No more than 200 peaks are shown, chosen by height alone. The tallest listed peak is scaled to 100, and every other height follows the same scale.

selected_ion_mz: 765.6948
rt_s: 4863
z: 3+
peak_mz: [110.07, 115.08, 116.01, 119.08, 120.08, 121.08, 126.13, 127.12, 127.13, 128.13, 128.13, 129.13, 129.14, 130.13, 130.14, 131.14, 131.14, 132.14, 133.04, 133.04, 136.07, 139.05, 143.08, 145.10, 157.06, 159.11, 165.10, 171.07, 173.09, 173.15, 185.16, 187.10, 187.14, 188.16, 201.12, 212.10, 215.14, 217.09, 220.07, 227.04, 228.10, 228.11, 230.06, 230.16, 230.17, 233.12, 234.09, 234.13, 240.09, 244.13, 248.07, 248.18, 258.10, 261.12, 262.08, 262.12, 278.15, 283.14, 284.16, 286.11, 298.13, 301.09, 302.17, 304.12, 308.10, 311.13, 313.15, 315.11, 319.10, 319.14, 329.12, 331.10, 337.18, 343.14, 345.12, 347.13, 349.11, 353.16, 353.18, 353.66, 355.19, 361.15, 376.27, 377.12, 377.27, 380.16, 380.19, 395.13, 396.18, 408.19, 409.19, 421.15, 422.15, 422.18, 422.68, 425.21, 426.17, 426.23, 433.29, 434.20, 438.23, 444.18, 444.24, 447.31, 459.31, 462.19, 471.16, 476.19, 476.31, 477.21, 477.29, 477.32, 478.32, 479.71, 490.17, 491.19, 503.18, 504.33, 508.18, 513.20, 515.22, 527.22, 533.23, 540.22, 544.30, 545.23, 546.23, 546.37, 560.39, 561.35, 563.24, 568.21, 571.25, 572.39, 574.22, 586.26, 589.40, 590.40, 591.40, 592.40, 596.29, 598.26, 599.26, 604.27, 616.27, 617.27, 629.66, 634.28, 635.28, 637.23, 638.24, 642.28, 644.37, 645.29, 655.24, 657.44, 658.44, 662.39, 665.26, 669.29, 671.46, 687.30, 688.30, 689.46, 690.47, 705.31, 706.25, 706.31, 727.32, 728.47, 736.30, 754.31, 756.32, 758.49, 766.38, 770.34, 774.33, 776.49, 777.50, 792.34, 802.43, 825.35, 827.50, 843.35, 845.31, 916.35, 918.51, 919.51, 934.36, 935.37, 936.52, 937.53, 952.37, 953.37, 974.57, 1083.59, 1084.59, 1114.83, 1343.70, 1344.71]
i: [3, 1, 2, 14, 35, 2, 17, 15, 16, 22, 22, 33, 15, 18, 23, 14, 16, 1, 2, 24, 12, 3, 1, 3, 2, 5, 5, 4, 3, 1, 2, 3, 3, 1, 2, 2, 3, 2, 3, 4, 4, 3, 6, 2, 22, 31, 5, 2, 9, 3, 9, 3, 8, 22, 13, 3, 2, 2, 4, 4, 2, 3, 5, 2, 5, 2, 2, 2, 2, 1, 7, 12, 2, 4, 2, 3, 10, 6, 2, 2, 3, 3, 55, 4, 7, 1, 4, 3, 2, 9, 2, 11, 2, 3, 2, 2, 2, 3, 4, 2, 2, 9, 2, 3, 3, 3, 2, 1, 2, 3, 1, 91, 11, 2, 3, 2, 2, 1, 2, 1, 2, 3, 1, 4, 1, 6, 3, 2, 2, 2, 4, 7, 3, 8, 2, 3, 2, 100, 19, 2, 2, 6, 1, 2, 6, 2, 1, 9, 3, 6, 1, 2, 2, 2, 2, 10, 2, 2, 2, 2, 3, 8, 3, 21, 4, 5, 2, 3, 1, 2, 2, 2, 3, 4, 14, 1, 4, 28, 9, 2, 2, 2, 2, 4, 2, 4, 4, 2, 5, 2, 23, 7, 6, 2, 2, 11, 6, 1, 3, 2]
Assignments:
590.40 y3
477.32 y2
376.27 y1
120.08 imm(F)
129.13 tag reporter
233.12 int. PY-CO
776.49 y5
133.04 imm(C(cam))
130.14 tag reporter
936.52 y6
230.17 whole tag
261.12 int. PY
128.13 tag reporter
128.13 tag reporter
689.46 y4
591.40 y3 M+1
130.13 tag reporter
126.13 tag reporter
131.14 tag reporter
127.13 tag reporter
129.14 tag reporter
127.12 tag reporter
131.14 tag reporter
262.08 b2
331.10 b3-H2O
136.07 imm(Y)
478.32 y2 M+1
1083.59 y7
421.15 int. C[Carbamidomethyl]PY
349.11 b3
248.07 int. C[Carbamidomethyl]S
777.50 y5 M+1
444.18 b4-H2O
634.28 b6
408.19 int. PYF
572.39 y3-H2O
687.30 b7-H2O
568.21 int. C[Carbamidomethyl]PYF
329.12 int. C[Carbamidomethyl]SV-H2O
937.53 y6 M+1
377.27 y1 M+1
952.37 b9
545.23 b5-H2O
230.06 int. C[Carbamidomethyl]S-H2O
616.27 b6-H2O
1084.59 y7 M+1
705.31 b7
934.36 b9-H2O
308.10 int. FC[Carbamidomethyl]
159.11 int. SV-CO
302.17 int. SLT
234.09 a2
918.51 y6-H2O
774.33 b8-H2O
343.14 int. C[Carbamidomethyl]SL-H2O
284.16 int. SLT-H2O
690.47 y4 M+1
377.12 int. FC[Carbamidomethyl]S-H2O
563.24 b5
758.49 y5-H2O
187.14 int. LT-CO
145.10 int. TA-CO
173.09 int. TA
706.31 b7 M+1
688.30 b7-H2O M+1
262.12 int. PY M+1
244.13 int. TAA
671.46 y4-H2O
187.10 int. SV
459.31 y2-H2O
347.13 int. C[Carbamidomethyl]SV
462.19 b4
301.09 int. ASC[Carbamidomethyl]-H2O
395.13 int. FC[Carbamidomethyl]S
635.28 b6 M+1
1343.70 y9
220.07 int. C[Carbamidomethyl]S-CO
215.14 int. LT
361.15 int. C[Carbamidomethyl]SL
953.37 b9 M+1
201.12 int. SL
792.34 b8
234.13 int. PY-CO M+1
422.15 int. C[Carbamidomethyl]PY M+1
409.19 int. PYF M+1
283.14 int. YF-CO
508.18 int. SC[Carbamidomethyl]PY
1344.71 y9 M+1
230.16 y2-H2O++
121.08 imm(F) M+1
935.37 b9-H2O M+1
655.24 int. PYFC[Carbamidomethyl]S
311.13 int. YF
617.27 b6-H2O M+1
919.51 y6-H2O M+1
434.20 a4
592.40 y3 M+2
471.16 int. YFC[Carbamidomethyl]
345.12 int. SC[Carbamidomethyl]P
754.31 int. PYFC[Carbamidomethyl]SV
319.10 int. ASC[Carbamidomethyl]
132.14 tag reporter M+1
143.08 int. AA
115.08 int. AA-CO
ID: TC[Carbamidomethyl]SLTAASC[Carbamidomethyl]PYFC[Carbamidomethyl]SVLTK[TMT6plex] - firm, 99%
Modified residues: carbamidomethylation on C2, carbamidomethylation on C9, carbamidomethylation on C13 and a TMT 6/10/11-plex tag on K18
Theoretical neutral mass: 2294.0948 Da
Precursor error: -14.0 ppm
Cleavages seen: 15 of 17
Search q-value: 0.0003
Protein: Ribonuclease inhibitor (Rnh1, Q91VI7)
Position in protein: 317-334
Neutral mass: 2294.063 Da
Residues the ladder does not order: T1-C2, P10-Y11

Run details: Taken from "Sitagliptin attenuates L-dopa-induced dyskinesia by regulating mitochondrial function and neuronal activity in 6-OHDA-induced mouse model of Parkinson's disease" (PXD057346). The sample was obtained from Mus musculus. Sample details: run type: fraction series; material: striatum; mixed conditions: vehicle + L-dopa and sitagliptin + L-dopa; fraction: fraction 09. The digest was prepared with trypsin. The measurements used Orbitrap Exploris 240 as the mass spectrometer and HCD for fragmentation.